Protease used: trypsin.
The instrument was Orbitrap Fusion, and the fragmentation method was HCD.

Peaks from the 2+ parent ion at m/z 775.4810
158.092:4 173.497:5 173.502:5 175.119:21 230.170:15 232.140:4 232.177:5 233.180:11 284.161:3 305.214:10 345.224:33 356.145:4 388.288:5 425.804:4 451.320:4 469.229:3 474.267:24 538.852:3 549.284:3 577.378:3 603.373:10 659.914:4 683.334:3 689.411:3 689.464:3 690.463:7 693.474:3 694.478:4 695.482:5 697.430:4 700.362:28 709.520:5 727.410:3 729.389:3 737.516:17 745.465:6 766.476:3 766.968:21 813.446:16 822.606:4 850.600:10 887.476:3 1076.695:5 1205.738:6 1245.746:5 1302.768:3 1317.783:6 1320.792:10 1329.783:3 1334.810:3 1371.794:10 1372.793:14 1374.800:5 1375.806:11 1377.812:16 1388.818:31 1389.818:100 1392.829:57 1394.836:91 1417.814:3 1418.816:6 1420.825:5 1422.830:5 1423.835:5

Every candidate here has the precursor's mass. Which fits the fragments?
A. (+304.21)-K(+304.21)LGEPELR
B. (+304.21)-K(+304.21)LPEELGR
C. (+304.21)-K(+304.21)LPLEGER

It is B, (+304.21)-K(+304.21)LPEELGR.

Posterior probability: 99%
Peak assignments: 175.119 = y1, 232.140 = y2, 345.224 = y3, 474.267 = y4, 700.362 = y6, 813.446 = y7, 737.516 = b1, 850.600 = b2, 1076.695 = b4, 538.852 = b4^2+, 1205.738 = b5, 603.373 = b5^2+, 659.914 = b6^2+, 158.092 = y1-NH3, 683.334 = y6-NH3, 709.520 = a1, 822.606 = a2, 766.476 = precursor-H2O^2+, 766.968 = precursor-NH3^2+, 356.145 = internal PEE, 469.229 = internal LPEE, 305.214 = whole tag